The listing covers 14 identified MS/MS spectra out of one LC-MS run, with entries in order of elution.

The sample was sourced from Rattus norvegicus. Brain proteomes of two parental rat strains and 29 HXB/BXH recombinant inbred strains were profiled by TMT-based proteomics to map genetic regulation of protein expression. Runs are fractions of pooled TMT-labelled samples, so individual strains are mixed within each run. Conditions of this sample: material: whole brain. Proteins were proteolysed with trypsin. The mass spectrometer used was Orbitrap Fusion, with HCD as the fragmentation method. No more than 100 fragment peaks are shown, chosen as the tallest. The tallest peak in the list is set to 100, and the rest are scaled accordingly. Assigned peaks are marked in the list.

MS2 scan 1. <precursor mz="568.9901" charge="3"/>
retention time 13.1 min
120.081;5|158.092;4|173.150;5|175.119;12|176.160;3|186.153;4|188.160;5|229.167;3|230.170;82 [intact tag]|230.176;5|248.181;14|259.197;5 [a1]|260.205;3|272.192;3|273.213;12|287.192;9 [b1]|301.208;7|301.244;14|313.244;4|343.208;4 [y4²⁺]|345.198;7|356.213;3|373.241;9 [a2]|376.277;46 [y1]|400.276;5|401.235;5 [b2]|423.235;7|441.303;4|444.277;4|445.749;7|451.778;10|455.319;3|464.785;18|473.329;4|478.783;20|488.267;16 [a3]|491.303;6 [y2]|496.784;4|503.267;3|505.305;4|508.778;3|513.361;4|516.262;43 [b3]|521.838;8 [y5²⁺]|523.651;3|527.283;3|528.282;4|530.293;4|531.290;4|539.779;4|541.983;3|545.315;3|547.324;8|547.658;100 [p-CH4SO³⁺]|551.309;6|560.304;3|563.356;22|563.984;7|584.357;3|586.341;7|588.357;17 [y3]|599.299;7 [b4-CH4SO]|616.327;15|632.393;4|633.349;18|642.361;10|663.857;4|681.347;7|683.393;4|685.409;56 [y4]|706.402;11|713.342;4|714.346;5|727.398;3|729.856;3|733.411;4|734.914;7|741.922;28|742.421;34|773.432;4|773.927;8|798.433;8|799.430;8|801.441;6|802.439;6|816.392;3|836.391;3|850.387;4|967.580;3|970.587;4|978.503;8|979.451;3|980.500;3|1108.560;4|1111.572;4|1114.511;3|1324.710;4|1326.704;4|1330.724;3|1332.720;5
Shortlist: {"[TMT6plex]-GNDM[Oxidation]K[TMT6plex]PPDK[TMT6plex]": 0.99}

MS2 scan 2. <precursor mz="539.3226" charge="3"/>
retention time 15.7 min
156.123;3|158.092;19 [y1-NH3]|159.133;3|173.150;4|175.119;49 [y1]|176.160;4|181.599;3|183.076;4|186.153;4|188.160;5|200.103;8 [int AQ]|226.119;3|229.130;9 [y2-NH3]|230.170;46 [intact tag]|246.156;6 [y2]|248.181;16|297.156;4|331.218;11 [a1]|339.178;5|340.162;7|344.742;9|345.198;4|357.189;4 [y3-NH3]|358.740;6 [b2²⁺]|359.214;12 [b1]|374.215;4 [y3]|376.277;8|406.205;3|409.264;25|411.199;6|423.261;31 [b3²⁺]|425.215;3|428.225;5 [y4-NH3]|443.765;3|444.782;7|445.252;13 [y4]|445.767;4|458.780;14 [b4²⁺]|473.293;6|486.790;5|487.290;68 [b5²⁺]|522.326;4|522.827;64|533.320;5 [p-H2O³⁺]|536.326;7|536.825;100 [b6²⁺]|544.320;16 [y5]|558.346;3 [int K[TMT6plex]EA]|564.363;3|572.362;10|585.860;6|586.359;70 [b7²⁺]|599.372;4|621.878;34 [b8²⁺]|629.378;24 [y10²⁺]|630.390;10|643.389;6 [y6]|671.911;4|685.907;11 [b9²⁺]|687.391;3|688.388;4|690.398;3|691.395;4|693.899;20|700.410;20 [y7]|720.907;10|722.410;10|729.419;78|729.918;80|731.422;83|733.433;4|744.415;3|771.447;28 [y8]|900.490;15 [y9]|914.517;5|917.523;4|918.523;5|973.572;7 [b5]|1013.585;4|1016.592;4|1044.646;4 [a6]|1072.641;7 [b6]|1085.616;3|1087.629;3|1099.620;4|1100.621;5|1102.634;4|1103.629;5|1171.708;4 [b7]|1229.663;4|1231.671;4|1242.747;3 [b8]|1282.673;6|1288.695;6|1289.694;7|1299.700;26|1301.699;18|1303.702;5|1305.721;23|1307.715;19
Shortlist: {"[TMT6plex]-EK[TMT6plex]EAGVVAQAR": 0.99}

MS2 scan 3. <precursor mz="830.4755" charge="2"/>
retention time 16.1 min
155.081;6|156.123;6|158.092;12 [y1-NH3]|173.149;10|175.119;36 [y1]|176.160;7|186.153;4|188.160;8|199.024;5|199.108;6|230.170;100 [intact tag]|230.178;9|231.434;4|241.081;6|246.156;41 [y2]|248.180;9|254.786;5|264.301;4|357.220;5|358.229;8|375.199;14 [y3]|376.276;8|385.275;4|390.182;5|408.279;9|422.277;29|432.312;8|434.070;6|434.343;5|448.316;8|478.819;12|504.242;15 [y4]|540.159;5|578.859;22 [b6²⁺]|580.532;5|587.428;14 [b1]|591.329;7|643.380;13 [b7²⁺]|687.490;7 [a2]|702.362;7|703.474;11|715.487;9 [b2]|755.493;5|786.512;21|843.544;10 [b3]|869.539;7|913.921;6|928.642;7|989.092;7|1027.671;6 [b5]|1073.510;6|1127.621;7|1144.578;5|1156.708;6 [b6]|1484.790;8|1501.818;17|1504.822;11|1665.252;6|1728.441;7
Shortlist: {"[TMT6plex]-K[TMT6plex]QQLAEEEAR": 0.99}

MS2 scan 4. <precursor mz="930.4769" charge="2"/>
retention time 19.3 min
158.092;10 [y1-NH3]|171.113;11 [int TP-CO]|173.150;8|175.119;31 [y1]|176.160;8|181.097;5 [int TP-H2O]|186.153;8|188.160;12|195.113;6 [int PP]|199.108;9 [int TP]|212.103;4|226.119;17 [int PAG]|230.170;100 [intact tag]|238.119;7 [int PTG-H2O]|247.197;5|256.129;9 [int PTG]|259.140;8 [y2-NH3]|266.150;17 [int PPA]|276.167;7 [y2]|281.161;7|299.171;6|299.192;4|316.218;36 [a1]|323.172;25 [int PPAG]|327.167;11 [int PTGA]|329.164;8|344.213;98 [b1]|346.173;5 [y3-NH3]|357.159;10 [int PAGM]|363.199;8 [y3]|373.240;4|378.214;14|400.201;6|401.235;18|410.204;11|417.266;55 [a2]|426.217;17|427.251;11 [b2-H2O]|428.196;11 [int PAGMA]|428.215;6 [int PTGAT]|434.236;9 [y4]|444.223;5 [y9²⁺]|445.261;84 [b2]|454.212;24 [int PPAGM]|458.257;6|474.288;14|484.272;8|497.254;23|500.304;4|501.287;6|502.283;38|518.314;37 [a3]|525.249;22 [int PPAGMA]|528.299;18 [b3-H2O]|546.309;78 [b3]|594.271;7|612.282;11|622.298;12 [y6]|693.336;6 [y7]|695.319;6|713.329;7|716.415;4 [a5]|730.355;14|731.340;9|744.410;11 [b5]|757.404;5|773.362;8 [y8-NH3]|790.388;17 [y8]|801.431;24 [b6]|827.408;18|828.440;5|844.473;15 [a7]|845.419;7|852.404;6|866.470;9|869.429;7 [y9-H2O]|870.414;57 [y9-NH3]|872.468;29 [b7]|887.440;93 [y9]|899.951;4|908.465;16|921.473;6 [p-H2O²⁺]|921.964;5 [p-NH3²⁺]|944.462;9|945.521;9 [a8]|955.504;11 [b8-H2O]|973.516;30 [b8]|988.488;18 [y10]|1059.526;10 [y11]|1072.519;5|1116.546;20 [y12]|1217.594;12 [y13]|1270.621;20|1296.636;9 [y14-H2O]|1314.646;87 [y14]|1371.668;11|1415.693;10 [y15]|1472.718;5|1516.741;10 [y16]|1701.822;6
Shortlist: {"[TMT6plex]-NTTPTGATPPAGMASTR": 0.99}

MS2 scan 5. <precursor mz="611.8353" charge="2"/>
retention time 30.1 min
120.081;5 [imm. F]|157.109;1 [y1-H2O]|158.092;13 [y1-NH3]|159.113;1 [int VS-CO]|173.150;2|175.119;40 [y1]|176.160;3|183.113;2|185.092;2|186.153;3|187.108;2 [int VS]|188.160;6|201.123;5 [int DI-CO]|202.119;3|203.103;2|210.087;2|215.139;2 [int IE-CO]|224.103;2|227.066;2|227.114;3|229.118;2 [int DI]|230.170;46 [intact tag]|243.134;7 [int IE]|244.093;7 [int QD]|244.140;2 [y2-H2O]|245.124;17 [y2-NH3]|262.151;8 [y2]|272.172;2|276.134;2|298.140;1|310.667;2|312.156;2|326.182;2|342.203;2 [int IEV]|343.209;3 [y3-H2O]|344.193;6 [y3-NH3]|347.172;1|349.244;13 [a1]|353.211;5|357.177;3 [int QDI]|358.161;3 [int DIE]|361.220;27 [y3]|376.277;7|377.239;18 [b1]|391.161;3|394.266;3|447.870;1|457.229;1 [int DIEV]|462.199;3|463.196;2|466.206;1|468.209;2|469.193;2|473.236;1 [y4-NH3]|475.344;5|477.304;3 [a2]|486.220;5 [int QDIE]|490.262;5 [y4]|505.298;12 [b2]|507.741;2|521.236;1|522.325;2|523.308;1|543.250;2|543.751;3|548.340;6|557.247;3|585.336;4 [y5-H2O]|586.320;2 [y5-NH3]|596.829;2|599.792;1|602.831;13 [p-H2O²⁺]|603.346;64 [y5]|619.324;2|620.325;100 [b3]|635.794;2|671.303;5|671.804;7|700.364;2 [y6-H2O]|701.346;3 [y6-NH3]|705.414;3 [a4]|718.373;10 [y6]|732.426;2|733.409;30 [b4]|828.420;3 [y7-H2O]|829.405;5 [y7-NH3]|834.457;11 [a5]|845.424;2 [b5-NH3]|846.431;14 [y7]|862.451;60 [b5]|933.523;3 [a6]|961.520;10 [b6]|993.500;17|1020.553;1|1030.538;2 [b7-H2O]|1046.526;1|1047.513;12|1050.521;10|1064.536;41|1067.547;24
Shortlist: {"[TMT6plex]-FQDIEVSR": 0.99}

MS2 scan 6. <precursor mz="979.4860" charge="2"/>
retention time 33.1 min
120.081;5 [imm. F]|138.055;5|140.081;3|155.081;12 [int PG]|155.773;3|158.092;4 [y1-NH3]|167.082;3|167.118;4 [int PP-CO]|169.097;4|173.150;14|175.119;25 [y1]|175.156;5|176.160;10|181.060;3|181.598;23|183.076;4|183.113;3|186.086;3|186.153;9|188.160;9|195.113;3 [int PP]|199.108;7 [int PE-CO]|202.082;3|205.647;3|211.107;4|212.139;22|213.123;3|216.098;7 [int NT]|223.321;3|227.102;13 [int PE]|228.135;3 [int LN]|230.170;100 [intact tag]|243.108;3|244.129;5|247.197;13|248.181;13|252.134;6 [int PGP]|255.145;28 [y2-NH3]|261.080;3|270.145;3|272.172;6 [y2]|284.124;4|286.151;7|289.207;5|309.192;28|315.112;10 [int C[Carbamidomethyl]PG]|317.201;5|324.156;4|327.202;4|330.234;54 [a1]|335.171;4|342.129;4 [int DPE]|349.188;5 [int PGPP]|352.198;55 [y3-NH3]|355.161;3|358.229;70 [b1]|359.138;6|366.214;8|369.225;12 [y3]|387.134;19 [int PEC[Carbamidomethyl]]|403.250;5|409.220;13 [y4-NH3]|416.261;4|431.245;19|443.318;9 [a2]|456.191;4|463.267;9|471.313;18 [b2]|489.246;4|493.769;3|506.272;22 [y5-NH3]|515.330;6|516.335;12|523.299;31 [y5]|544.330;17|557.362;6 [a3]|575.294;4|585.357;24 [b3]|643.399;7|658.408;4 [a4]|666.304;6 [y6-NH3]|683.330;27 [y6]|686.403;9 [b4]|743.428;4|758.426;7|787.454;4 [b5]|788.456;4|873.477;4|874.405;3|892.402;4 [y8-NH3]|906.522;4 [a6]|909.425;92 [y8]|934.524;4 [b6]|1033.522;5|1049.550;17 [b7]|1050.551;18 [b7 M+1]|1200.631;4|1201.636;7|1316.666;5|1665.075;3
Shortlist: {"[TMT6plex]-QLNTTFDPEC[Carbamidomethyl]PGPPR": 0.99}

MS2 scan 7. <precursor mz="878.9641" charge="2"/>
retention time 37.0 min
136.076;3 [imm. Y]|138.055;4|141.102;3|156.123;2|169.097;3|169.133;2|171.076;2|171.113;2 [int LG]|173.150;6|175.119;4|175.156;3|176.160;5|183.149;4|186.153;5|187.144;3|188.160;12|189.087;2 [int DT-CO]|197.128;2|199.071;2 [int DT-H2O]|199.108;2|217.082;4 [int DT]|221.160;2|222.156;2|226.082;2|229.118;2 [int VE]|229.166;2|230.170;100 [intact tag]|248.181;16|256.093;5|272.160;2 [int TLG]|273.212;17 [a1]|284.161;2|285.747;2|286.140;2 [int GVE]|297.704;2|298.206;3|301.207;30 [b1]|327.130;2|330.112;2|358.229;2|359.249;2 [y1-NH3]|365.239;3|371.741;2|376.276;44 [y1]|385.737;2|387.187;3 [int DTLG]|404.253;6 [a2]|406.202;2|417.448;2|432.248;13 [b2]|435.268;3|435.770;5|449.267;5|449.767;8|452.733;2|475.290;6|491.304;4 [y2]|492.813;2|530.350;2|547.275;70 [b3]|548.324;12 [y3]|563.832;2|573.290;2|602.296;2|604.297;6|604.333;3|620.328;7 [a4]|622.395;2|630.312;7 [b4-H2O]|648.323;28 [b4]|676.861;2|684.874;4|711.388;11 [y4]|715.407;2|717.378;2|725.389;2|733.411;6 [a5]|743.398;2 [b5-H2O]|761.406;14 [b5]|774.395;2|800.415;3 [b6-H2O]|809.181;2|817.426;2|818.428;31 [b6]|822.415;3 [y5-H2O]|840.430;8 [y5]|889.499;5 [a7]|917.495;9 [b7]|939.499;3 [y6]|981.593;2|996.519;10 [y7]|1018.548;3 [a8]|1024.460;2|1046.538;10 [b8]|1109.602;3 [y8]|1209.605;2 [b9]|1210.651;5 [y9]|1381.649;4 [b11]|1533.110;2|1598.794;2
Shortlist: {"[TMT6plex]-AMDTLGVEYGDK[TMT6plex]": 0.99}

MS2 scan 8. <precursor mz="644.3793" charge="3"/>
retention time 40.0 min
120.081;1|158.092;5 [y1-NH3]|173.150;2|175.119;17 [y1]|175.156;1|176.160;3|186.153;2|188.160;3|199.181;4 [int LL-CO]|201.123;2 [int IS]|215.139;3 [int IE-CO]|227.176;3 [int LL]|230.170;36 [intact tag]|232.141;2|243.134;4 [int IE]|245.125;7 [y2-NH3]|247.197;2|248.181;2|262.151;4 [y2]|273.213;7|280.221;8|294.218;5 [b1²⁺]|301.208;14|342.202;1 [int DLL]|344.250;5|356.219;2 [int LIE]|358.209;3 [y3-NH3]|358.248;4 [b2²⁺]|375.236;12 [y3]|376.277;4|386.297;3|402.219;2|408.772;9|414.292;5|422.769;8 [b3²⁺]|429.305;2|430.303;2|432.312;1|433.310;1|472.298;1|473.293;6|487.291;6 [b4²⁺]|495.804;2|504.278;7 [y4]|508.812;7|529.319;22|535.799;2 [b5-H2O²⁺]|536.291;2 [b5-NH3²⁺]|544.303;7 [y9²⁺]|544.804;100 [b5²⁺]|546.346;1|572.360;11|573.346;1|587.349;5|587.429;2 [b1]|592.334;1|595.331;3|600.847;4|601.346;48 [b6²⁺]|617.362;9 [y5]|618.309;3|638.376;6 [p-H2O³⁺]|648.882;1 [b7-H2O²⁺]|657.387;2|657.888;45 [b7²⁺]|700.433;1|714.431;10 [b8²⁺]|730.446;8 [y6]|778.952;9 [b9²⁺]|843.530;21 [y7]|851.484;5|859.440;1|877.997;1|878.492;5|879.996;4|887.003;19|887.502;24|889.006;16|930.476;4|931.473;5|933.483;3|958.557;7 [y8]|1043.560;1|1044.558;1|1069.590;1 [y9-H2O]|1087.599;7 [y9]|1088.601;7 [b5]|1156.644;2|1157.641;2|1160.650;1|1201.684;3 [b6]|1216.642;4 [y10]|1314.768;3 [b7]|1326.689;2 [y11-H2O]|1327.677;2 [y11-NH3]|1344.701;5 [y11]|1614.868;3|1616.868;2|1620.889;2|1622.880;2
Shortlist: {"[TMT6plex]-K[TMT6plex]QEEDLLIEISR": 0.99}

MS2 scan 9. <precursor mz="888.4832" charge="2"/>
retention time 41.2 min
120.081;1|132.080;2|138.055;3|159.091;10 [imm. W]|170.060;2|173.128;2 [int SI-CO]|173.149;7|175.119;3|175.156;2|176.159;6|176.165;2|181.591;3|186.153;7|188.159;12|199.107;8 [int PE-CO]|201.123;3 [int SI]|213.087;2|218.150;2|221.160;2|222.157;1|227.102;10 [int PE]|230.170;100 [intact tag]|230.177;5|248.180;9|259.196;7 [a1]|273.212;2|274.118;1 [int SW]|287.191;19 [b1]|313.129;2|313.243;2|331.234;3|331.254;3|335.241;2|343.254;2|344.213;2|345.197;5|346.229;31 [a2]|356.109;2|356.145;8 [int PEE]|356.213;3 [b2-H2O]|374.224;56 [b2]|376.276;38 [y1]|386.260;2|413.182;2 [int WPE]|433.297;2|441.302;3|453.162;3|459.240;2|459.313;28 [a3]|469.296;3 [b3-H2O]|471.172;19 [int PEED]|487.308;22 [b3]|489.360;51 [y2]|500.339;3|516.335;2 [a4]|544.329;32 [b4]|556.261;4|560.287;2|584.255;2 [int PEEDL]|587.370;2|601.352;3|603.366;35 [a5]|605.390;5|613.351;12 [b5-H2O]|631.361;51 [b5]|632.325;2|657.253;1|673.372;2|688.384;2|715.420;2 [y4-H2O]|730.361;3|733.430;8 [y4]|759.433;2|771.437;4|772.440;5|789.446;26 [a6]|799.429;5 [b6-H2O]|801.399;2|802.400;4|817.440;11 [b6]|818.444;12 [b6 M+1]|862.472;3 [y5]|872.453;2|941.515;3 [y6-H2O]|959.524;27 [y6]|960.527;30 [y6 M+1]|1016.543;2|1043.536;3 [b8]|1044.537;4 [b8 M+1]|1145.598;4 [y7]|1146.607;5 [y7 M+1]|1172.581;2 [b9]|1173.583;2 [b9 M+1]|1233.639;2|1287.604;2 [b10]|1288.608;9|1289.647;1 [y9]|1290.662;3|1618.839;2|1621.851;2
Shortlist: {"[TMT6plex]-GSIGSWPEEDLK[TMT6plex]": 0.99}

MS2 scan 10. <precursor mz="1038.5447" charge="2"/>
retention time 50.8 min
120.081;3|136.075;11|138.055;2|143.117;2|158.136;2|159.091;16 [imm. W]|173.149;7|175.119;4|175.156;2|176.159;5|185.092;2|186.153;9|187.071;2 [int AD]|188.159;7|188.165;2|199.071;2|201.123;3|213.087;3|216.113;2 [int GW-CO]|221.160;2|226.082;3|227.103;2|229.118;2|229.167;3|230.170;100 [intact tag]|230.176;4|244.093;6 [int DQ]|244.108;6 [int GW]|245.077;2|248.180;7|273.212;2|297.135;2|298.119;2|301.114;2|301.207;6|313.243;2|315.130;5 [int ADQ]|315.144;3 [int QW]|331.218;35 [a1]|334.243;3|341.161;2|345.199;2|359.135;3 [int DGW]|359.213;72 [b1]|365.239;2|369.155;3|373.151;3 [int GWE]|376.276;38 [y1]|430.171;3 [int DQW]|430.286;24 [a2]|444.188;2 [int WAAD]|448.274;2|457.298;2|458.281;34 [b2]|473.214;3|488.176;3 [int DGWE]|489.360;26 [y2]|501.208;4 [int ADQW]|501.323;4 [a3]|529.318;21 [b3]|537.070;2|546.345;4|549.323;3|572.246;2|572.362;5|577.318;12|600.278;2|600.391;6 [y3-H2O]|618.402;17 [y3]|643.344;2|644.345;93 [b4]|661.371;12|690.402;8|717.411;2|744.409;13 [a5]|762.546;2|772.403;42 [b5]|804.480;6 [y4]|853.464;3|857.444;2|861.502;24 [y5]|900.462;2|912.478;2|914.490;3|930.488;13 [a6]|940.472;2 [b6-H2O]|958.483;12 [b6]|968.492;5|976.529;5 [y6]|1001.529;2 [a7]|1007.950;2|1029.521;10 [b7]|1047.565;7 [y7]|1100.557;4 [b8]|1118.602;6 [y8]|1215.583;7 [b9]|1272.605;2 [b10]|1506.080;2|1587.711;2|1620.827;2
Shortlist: {"[TMT6plex]-EVADQWAADGWELK[TMT6plex]": 0.99}

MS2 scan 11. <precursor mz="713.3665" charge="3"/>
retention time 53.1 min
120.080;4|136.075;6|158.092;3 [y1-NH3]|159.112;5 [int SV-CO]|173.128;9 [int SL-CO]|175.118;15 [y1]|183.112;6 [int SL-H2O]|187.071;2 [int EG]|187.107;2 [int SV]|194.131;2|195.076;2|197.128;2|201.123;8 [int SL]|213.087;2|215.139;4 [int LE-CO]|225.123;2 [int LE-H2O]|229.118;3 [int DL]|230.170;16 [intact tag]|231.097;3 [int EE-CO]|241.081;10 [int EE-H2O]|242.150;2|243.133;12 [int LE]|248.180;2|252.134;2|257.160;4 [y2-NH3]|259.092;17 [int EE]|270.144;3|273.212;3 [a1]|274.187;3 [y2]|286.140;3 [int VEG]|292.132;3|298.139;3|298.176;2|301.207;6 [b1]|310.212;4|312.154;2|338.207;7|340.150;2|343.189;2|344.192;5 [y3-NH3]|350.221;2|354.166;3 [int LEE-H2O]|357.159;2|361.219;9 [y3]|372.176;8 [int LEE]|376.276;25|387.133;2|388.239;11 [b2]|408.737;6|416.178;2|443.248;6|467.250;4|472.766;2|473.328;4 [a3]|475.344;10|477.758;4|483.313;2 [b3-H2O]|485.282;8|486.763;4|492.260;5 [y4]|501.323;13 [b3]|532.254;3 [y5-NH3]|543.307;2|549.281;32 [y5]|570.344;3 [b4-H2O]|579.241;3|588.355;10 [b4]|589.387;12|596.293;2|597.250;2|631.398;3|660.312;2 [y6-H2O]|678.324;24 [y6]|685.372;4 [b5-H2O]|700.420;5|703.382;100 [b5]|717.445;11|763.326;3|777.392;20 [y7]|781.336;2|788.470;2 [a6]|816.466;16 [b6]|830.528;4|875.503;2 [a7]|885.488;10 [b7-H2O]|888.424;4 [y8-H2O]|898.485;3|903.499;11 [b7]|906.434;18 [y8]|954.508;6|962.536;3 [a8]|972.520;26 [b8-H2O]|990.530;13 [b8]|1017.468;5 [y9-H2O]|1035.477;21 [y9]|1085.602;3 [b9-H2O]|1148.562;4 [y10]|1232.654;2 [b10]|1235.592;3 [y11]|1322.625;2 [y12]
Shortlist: {"[TMT6plex]-ASLSDLSSLEEVEGMSVR": 0.99}

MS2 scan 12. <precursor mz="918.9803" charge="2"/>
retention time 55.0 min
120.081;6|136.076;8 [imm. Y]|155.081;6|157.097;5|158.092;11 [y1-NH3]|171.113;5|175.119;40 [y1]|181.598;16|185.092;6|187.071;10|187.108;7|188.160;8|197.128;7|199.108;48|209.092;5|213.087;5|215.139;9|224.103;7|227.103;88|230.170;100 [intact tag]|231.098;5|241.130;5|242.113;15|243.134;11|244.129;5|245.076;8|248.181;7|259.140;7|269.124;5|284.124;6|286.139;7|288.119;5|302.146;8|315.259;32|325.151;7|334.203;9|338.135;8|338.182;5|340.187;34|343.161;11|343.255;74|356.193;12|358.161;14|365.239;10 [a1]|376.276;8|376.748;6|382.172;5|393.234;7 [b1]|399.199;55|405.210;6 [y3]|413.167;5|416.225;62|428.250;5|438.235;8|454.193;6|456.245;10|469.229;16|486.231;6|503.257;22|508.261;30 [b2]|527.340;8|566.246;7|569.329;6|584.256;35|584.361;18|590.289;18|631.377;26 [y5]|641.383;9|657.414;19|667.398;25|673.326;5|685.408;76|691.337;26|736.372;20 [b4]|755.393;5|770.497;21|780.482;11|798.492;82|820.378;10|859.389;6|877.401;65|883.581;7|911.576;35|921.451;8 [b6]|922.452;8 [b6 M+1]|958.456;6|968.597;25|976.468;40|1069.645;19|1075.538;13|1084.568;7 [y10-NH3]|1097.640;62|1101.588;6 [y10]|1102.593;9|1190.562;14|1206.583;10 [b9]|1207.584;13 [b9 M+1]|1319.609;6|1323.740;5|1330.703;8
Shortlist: {"[TMT6plex]-YDLDQGLGDLLTER": 0.90}
Probable second peptide in the scan: [TMT6plex]-LPSGTLIGEPELEDVVGETSSPGSR (3+), giving 416.225 y4, 503.257 y5, 527.340 b3, 584.361 b4, 590.289 y6, 685.408 b5, 691.337 y7, 798.492 b6, 820.378 y8, 877.401 y9, 911.576 b7, 968.597 b8, 976.468 y10, 1075.538 y11, 1097.640 b9, 1190.562 y12, 1319.609 y13, 1323.740 b11

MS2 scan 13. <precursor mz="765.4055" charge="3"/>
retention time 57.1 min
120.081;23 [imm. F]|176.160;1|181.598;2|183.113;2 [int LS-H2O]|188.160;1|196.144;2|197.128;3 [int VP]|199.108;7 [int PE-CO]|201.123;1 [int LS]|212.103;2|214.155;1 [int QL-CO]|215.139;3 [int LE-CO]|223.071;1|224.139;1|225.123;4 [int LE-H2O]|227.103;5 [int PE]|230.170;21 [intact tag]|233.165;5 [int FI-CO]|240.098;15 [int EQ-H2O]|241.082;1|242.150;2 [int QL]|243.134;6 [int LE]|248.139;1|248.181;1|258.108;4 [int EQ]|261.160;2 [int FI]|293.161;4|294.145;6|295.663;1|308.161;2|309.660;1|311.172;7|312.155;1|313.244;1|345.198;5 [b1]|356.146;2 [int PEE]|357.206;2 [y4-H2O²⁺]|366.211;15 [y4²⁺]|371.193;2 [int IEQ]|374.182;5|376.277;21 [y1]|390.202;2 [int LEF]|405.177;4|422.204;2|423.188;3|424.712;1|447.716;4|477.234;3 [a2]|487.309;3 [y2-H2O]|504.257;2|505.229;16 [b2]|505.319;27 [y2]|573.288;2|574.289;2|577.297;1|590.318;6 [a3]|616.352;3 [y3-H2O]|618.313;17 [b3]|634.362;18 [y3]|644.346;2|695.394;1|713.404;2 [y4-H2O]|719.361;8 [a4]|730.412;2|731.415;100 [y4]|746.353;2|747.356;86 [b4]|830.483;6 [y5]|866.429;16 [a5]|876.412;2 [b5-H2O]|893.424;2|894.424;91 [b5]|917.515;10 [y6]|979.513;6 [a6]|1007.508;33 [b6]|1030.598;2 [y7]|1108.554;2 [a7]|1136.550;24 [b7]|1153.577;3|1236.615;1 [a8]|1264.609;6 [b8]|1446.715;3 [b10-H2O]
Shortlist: {"[TMT6plex]-DC[Carbamidomethyl]LEFIEQLSVPEEK[TMT6plex]": 0.99}

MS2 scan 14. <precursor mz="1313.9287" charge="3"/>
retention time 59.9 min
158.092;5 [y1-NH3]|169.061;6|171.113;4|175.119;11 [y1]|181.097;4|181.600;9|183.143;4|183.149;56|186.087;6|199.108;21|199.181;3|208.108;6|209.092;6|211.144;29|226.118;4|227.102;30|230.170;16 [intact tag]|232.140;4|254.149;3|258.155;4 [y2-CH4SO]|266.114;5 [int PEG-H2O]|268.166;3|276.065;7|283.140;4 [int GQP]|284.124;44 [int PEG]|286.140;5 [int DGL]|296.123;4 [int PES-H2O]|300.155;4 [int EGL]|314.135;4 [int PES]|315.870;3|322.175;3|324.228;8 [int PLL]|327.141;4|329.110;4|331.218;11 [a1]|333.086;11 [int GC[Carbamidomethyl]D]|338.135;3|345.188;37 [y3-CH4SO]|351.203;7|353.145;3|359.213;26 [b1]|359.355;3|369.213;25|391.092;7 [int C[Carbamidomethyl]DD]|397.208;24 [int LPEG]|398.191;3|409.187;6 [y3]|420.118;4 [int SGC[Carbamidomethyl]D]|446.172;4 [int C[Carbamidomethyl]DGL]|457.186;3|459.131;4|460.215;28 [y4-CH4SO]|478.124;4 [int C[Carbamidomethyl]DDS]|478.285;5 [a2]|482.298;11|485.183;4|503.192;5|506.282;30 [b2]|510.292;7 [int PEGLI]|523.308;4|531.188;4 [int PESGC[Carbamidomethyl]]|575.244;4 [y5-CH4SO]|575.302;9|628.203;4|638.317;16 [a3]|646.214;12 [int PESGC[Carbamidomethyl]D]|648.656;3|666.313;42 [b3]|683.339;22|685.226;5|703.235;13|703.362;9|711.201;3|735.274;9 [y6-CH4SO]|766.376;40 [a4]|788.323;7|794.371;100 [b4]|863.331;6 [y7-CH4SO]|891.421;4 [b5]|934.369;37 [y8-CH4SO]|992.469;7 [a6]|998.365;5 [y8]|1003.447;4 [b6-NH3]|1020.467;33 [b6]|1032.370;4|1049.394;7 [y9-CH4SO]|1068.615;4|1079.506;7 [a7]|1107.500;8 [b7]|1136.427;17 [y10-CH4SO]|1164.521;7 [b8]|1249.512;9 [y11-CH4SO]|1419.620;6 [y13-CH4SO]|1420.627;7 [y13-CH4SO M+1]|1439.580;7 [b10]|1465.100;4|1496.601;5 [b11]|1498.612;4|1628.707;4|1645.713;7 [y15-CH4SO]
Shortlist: {"[TMT6plex]-EFC[Carbamidomethyl]QPESGC[Carbamidomethyl]DGLLGQPLLPEGLISDAQC[Carbamidomethyl]DDSM[Oxidation]R": 0.90}